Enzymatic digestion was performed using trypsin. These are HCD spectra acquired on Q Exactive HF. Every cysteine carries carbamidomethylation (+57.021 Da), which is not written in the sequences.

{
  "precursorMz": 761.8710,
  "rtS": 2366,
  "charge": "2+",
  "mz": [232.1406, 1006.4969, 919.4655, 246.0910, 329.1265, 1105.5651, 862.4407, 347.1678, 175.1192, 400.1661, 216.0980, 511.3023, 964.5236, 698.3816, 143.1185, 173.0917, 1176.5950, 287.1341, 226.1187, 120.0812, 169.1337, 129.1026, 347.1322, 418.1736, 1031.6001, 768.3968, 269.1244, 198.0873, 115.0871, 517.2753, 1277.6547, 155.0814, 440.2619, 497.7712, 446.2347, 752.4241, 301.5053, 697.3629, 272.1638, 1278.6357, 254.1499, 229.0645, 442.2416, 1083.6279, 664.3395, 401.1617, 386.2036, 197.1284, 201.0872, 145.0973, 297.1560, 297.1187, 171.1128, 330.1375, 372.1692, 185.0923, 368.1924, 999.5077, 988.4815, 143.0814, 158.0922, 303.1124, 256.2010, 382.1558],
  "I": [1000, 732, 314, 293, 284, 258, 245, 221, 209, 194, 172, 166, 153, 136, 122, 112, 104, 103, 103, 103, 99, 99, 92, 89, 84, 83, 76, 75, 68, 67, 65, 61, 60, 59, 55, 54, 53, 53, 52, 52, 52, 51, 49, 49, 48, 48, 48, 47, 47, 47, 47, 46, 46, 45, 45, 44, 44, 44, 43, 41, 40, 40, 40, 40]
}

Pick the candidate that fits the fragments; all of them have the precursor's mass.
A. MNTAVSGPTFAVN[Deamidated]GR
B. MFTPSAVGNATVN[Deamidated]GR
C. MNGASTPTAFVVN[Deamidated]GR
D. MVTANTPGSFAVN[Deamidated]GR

The answer is A, MNTAVSGPTFAVN[Deamidated]GR. A count of matched b and y ions gives 14 for A, 5 for B, 8 for C and 8 for D.

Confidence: 0.99
What each peak is: y2 = 232.1406, y10 = 1006.4969, y9 = 919.4655, b2 = 246.0910, b3-H2O = 329.1265, y11 = 1105.5651, y8 = 862.4407, y3 = 347.1678, y1 = 175.1192, b4-H2O = 400.1661, int NT = 216.0980, int AV-CO = 143.1185, int TA = 173.0917, int NTA = 287.1341, Imm-F = 120.0812, b3 = 347.1322, b4 = 418.1736, int NTA-H2O = 269.1244, int NT-H2O = 198.0873, y5 = 517.2753, y13 = 1277.6547, int GP = 155.0814, y4 = 446.2347, b2-NH3 = 229.0645, y6 = 664.3395, int NTAV = 386.2036, int TA-CO = 145.0973, int AV = 171.1128, y3-NH3 = 330.1375, y10-H2O = 988.4815, y1-NH3 = 158.0922